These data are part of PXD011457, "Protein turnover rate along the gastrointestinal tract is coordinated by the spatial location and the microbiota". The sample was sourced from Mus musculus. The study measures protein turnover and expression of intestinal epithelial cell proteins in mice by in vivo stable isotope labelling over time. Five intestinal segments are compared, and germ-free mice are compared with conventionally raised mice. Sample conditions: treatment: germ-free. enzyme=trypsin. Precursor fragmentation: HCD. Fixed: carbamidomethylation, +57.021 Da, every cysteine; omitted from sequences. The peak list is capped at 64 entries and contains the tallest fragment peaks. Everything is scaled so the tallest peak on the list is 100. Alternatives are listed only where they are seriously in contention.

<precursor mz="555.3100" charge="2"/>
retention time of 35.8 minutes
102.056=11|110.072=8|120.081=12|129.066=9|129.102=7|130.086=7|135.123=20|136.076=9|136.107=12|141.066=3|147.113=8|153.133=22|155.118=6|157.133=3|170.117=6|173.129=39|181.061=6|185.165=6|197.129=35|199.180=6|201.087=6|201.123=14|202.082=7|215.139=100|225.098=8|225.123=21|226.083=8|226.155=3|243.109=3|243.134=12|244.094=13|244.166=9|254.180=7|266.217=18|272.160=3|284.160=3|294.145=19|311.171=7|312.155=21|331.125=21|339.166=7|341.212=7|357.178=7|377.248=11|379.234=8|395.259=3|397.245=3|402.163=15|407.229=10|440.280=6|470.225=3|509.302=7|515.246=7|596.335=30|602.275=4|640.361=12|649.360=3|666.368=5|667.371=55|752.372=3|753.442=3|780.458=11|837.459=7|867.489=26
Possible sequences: {"ELSLASNELK(+6)": "99%"}
Modified residues: a heavy SILAC label on K10
Elemental formula: C41[13C]6H82N12O18
Calculated monoisotopic mass: 1108.6071 Da
Cleavages seen: 8 of 9
Source protein: Ribonuclease inhibitor (Rnh1, Q91VI7)
Position in protein: 283-292
Species: Mus musculus
Peak assignments: 153.133 y(1) +K(+6), 266.217 y(2) +L, 395.259 y(3) +E, 509.302 y(4) +N, 596.335 y(5) +S, 667.371 y(6) +A, 780.458 y(7) +L, 867.489 y(8) +S, 243.134 b(2) +EL, 135.123 y(1)-H2O, 136.107 y(1)-NH3, 377.248 y(3)-H2O, 649.360 y(6)-H2O, 225.123 b(2)-H2O, 312.155 b(3)-H2O, 102.056 a(1), 215.139 a(2), 173.129 internal LS-CO, 201.123 internal LS, 202.082 internal SN, 226.083 internal NE-H2O, 244.094 internal NE, 272.160 internal SLA, 331.125 internal SNE, 339.166 internal NEL-H2O, 357.178 internal NEL, 402.163 internal ASNE